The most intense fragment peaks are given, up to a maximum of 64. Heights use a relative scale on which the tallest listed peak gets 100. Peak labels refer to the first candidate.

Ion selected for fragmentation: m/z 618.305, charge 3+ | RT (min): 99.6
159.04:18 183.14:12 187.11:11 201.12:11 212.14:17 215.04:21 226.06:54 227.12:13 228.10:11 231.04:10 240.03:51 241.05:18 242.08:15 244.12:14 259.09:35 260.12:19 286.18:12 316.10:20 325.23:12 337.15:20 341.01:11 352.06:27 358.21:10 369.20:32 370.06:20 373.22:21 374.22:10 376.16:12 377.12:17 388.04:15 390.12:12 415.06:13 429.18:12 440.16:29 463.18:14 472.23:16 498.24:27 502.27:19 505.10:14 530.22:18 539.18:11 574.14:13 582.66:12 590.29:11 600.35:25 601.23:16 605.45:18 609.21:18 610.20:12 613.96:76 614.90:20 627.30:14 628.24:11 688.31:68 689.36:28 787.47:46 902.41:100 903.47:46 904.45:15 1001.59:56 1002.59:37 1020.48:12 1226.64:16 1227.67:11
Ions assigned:
y2 +LK 260.12
y3 +L 373.22
y3++ 187.11
y4 +E 502.27
y5 +W 688.31
y6 +V 787.47
y7 +D 902.41
y8 +V 1001.59
y10 +PQ 1226.64
y10++ 613.96
b2 +(-17.03)-QQ 240.03
b3 +E 369.20
b4 +E 498.24
b5 +E 627.30
b3-NH3 352.06
b5-H2O 609.21
a2 212.14
a3 341.01
Imm-W 159.04
y5 M+1 689.36
y7 M+1 903.47
y8 M+1 1002.59
y10 M+1 1227.67
Best candidate: (-17.03)-QQEEEPQVDVWELLK - 99%
Theoretical neutral mass: 1851.8891 Da; Share of listed intensity explained: 54%; Cleavages seen: 11 of 14; Source protein: Myosin-binding protein C, slow-type (MYBPC1, Q00872); Location: 201-215; Organism: Homo sapiens; Order not fixed by the main ion series: Q1-Q2, P6-Q7, L14-K15

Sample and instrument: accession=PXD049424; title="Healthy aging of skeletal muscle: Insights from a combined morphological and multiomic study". Sample from Homo sapiens. Sample details: material: skeletal muscle biopsy; clinical group: healthy (no neuromuscular disorder); extract: whole tissue protein lysate, tryptic digest. The digesting enzyme was trypsin. Measured on Orbitrap Fusion Lumos (HCD). Fragment m/z values are accurate only to about 0.5.